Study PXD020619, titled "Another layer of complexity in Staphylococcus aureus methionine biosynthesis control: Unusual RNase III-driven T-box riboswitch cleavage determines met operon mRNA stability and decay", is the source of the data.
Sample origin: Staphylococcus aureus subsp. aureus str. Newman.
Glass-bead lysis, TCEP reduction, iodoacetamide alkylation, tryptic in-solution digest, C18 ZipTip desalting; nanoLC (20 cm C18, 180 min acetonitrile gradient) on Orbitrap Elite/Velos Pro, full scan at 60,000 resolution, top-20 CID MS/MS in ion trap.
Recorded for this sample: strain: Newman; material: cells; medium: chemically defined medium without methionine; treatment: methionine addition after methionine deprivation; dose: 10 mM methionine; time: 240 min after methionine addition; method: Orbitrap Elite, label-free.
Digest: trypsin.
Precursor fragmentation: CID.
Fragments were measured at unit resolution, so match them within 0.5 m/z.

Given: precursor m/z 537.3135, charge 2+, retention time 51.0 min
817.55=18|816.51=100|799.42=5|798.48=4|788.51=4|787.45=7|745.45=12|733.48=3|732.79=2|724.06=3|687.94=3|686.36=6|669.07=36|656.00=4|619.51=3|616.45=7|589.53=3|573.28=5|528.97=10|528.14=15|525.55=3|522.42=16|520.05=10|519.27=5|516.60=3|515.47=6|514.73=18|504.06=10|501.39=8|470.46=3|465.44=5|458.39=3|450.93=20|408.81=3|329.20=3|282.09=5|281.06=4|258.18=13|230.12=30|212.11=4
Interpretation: (cam)-SIAEDIIKK
Confidence: favoured
Could also be: nothing close
Annotated peaks: a(2) 230.12; b(2) 258.18; b(3) 329.20; y(7)++ 408.81; b(4) 458.39; y(8)++ 465.44; y(4) 501.39; precursor-H2O++ 528.14; b(5) 573.28; y(5) 616.45; b(6) 686.36; y(6) 745.45; y(7)-H2O 798.48; b(7) 799.42; y(7) 816.51; y(7) M+1 817.55